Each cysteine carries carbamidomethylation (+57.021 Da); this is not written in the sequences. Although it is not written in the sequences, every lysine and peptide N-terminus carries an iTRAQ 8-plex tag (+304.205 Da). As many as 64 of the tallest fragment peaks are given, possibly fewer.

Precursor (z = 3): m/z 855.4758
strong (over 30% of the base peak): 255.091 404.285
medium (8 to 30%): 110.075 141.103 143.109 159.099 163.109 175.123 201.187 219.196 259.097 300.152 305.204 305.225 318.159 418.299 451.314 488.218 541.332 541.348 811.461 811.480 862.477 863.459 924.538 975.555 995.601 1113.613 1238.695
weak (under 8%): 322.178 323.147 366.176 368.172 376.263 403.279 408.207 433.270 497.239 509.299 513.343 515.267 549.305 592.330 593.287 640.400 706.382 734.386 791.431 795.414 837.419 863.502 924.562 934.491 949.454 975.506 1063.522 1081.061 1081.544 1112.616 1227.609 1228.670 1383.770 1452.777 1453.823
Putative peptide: VHVGNLAWGVDHLALENLFR
Estimated probability: 0.99
Elemental formula: C111[13C]7H182N33[15N]O30
Monoisotopic mass: 2563.3966 Da
Share of listed intensity explained: 28%
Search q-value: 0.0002
Neutral mass: 2563.406 Da
Residues whose order the peaks leave open: W8-G9, V10-D11, L15-E16, N17-R20
Ion assignments: 366.176 [internal-DHL]; 404.285 [b1]; 513.343 [a2]; 541.332 [b2]; 549.305 [y4]; 640.400 [b3]; 791.431 [y6]; 795.414 [b12^2+]; 811.480 [b5]; 862.477 [y7]; 924.562 [b6]; 934.491 [y16^2+]; 975.555 [y8]; 995.601 [b7]; 1081.061 [y19^2+]; 1112.616 [y9]; 1113.613 [b18-17^2+]; 1238.695 [b9]; 1452.777 [b11]

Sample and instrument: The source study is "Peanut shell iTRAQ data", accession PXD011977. The sample was obtained from Arachis hypogaea. iTRAQ-labelled peptides pooled, fractionated by high-pH (pH 9.8) reversed-phase HPLC on a Prominence system, fractions analysed on a TripleTOF 5600. Recorded for this sample: run type: fraction series; material: shell; extract: high-pH reversed-phase peptide fraction; itraq channels: mixed treatment conditions. Enzymatic digestion was performed using trypsin. The mass spectrometer was TripleTOF 5600.